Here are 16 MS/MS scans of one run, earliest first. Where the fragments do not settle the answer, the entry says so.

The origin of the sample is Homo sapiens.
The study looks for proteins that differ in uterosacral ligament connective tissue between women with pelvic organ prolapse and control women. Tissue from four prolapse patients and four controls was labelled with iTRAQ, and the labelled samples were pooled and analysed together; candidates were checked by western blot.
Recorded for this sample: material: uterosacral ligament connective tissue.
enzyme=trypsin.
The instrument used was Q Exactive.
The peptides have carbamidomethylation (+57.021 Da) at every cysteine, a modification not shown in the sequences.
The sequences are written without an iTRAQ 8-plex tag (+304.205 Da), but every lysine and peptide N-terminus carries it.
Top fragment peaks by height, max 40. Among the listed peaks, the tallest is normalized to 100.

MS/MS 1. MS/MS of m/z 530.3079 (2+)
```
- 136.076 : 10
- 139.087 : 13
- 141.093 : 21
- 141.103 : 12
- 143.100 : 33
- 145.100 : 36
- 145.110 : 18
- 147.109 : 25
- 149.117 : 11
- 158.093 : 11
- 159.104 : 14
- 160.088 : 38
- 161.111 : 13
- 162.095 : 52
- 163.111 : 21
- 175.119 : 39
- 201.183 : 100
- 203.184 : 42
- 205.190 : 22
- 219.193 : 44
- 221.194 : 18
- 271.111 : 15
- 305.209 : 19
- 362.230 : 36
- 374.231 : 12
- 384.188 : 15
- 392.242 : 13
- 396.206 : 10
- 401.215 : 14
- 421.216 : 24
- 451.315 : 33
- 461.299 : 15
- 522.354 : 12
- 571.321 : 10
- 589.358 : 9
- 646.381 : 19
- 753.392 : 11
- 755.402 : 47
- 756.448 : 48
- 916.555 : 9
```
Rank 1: not identified
Precursor neutral mass: 1058.601 Da

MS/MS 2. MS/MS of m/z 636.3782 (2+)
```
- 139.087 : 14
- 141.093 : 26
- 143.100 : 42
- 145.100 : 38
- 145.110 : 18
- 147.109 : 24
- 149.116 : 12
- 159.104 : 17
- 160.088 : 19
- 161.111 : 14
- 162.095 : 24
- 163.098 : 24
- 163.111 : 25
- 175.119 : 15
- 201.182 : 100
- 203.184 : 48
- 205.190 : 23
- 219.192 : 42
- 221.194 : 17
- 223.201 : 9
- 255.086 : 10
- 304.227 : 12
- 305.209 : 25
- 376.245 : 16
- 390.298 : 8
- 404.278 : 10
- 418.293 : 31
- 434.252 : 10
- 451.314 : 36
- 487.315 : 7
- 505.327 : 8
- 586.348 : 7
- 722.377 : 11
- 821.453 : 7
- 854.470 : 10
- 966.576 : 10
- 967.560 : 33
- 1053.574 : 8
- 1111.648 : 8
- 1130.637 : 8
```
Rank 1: no reliable match
Precursor neutral mass: 1270.742 Da

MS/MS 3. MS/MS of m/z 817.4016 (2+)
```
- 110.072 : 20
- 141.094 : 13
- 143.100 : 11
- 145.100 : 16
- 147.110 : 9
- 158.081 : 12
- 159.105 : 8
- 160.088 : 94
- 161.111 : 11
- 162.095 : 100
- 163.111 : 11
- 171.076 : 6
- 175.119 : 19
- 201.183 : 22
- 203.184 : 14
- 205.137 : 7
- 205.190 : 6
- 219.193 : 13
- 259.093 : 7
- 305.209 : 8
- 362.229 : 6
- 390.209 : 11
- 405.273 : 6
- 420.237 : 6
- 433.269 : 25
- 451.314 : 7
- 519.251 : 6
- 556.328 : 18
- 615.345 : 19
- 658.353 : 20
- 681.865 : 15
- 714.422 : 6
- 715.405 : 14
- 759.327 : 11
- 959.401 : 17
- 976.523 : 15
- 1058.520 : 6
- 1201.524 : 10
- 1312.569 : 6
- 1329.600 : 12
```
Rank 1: no reliable match
Precursor neutral mass: 1632.789 Da

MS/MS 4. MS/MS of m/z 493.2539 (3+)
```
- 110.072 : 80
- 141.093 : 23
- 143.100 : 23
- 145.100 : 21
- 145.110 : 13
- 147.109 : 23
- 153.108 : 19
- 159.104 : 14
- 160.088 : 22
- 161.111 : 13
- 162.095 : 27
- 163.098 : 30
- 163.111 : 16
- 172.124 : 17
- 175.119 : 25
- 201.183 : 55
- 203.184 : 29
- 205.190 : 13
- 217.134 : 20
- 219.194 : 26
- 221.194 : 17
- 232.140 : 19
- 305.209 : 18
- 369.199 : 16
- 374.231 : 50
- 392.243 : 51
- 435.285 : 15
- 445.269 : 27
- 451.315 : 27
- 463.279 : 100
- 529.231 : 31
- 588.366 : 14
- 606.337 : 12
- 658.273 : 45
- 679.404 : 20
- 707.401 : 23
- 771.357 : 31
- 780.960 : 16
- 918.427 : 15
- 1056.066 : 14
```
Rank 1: SAPFIECHGR (prob. 99%)
Monoisotopic mass: 1476.7450 Da; Precursor neutral mass: 1476.740 Da
Fragment matches: b2 at 463.279; imm H at 110.072; b1 at 392.243; y5 at 658.273; y6 at 771.357; y4 at 529.231; b2-H2O at 445.269; y1 at 175.119; b4 at 707.401; a4 at 679.404; y2 at 232.140; y3 at 369.199; y7 at 918.427; a2 at 435.285

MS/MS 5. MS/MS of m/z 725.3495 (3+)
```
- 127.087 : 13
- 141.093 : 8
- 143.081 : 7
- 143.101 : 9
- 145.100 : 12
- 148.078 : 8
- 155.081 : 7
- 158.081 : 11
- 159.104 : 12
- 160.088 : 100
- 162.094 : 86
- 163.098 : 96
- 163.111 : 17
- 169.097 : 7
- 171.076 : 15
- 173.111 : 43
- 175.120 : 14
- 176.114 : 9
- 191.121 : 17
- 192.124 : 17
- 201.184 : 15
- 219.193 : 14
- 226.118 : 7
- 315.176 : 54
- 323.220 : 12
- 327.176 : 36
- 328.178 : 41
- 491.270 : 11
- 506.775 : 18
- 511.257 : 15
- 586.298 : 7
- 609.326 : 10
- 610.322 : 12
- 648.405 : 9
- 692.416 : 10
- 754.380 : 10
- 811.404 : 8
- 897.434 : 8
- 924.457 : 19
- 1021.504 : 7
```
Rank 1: no confident match
Precursor neutral mass: 2173.027 Da

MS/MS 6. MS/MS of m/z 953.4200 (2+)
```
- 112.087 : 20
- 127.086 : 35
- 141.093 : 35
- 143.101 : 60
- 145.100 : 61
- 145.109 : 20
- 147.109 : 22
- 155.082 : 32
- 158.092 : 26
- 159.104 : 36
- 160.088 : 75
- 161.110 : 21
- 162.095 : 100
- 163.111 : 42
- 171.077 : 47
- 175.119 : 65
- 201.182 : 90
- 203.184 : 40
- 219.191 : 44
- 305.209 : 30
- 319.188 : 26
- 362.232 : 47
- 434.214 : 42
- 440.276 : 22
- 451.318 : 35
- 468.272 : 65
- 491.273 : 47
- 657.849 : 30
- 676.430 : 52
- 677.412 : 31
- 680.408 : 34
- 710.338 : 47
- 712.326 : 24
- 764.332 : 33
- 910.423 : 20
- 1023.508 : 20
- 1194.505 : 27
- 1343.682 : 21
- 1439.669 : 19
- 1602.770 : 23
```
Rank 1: not identified
Precursor neutral mass: 1904.825 Da

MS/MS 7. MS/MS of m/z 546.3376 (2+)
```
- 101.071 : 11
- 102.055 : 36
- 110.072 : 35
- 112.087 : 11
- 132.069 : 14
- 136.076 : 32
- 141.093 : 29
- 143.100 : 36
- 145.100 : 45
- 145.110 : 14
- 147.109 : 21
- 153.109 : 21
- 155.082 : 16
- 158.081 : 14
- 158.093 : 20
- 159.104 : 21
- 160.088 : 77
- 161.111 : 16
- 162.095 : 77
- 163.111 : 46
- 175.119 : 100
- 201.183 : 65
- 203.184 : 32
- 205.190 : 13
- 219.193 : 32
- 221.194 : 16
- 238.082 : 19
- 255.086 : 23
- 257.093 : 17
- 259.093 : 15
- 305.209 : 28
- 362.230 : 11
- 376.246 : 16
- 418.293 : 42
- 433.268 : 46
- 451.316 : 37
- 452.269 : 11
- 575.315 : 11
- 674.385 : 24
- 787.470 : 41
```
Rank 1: not identified
Precursor neutral mass: 1090.661 Da

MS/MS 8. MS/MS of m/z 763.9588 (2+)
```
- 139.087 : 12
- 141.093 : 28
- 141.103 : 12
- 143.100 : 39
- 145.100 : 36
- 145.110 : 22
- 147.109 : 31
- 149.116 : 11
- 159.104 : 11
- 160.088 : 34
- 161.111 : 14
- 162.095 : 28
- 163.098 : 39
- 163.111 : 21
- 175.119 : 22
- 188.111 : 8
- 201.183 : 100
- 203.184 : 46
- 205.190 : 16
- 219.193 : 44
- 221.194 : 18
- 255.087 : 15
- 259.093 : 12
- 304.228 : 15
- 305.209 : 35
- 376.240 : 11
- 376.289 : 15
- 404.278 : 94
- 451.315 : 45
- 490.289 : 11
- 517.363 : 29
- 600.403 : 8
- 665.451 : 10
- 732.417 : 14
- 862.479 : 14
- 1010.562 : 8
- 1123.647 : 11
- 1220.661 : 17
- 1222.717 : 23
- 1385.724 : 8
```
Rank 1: VLSEELTK (prob. 50%)
Precursor neutral mass: 1525.903 Da
Fragment matches: b1 at 404.278; y1 at 451.315; cleaved tag at 305.209; b2 at 517.363; a1 at 376.289; b5 at 862.479; y7 at 1123.647; y3 at 665.451; y6 at 1010.562

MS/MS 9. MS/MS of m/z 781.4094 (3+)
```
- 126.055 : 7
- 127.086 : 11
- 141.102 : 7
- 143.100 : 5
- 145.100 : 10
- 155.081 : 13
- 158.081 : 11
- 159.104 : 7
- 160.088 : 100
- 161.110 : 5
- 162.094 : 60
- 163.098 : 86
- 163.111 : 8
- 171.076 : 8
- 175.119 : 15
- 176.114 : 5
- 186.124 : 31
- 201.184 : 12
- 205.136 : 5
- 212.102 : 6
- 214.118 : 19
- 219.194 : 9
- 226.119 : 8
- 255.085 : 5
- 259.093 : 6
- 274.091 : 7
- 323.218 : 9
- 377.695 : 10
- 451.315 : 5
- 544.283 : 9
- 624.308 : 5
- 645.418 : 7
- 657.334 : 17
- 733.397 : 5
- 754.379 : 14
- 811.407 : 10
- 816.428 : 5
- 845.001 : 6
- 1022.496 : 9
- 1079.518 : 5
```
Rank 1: unidentified
Precursor neutral mass: 2341.206 Da

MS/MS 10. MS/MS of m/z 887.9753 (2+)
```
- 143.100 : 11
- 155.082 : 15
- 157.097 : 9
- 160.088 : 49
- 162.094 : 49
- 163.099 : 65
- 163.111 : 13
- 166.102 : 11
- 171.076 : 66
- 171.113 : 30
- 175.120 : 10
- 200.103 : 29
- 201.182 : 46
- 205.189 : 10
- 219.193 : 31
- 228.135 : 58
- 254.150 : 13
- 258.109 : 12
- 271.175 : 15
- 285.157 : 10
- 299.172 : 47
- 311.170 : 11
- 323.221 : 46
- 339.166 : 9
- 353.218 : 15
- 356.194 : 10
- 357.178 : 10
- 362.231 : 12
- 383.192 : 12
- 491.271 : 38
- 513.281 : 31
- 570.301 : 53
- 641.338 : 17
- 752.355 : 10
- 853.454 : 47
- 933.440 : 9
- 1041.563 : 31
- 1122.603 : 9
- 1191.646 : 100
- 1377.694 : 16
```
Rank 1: no reliable match
Precursor neutral mass: 1773.936 Da

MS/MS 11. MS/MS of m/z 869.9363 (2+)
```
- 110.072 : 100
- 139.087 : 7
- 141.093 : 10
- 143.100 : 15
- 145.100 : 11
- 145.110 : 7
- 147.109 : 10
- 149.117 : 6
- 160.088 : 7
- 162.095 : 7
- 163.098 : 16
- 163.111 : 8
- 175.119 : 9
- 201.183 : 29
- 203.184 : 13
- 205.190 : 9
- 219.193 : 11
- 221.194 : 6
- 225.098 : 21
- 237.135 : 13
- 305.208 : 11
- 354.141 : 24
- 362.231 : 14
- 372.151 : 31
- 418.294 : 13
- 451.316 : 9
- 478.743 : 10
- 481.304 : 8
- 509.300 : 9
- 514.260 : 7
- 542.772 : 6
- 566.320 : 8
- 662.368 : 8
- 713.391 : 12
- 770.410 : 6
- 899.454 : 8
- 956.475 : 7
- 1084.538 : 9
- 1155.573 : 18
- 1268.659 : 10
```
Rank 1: no peptide assigned
Precursor neutral mass: 1737.858 Da

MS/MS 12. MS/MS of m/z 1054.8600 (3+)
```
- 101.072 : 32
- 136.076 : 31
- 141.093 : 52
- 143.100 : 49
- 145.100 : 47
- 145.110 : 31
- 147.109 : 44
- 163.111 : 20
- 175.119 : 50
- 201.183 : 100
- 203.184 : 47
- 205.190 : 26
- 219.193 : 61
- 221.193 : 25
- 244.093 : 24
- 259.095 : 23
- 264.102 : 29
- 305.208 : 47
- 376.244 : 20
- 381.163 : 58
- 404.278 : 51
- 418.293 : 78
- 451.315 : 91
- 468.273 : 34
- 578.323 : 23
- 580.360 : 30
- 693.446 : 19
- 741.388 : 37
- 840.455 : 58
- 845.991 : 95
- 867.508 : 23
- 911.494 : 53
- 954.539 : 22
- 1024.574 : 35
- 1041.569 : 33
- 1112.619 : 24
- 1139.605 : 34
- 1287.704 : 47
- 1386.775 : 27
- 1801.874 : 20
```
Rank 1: none found
Precursor neutral mass: 3161.558 Da

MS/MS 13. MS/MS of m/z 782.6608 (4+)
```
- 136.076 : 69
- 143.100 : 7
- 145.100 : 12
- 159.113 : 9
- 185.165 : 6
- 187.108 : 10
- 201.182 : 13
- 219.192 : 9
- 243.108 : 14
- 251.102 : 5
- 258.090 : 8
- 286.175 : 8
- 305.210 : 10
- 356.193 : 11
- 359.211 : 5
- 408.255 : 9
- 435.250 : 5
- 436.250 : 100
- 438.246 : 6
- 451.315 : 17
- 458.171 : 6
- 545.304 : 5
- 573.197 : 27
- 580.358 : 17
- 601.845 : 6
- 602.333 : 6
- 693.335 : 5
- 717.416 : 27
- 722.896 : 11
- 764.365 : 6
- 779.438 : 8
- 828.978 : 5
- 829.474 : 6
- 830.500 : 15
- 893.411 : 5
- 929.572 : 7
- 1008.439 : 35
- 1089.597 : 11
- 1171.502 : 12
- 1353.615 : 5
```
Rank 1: not identified
Precursor neutral mass: 3126.614 Da

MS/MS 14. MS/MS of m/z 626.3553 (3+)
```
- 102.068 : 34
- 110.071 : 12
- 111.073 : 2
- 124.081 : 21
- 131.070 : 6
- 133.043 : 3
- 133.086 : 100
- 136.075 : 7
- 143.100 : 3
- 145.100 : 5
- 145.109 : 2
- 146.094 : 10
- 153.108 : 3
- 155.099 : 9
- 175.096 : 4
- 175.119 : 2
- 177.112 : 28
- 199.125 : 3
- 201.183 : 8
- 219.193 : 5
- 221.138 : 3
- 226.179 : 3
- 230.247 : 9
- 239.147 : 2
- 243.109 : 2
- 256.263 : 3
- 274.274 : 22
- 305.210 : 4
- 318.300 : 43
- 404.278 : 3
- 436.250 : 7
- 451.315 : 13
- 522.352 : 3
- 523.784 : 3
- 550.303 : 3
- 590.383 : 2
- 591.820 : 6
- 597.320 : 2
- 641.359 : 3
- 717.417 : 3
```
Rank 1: none found
Precursor neutral mass: 1876.044 Da

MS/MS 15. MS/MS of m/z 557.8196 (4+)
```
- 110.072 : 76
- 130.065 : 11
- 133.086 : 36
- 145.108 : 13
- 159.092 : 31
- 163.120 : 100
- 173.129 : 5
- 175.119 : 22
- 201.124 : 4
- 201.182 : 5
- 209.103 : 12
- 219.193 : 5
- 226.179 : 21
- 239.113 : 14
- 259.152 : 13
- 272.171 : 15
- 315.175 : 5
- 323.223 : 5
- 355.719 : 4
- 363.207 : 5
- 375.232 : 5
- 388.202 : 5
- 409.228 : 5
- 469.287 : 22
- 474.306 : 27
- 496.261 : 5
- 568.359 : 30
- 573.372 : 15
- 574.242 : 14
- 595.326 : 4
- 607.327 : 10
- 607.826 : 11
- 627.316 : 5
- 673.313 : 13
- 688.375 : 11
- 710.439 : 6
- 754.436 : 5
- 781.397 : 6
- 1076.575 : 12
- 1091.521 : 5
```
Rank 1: unidentified
Precursor neutral mass: 2227.249 Da

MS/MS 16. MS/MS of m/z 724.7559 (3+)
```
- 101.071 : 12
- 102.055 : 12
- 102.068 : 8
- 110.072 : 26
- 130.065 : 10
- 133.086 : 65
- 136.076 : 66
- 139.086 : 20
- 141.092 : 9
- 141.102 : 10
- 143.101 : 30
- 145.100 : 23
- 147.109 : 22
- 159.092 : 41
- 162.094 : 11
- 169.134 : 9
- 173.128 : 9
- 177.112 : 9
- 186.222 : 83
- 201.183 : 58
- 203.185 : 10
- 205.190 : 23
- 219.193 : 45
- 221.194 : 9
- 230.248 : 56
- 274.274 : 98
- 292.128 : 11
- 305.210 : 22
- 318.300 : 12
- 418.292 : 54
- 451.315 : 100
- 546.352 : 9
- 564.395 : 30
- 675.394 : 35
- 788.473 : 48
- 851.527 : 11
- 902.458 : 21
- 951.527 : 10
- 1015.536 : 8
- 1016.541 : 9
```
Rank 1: LQEIYQELTWLK (prob. 90%)
Monoisotopic mass: 2171.2452 Da; Precursor neutral mass: 2171.246 Da
Fragment matches: y1 at 451.315; imm Y at 136.076; b1 at 418.292; b4 at 788.473; imm W at 159.092; b3 at 675.394; y2 at 564.395; cleaved tag at 305.210; imm Q at 101.071; imm E at 102.055; y4 at 851.527; b5 at 951.527; b2 at 546.352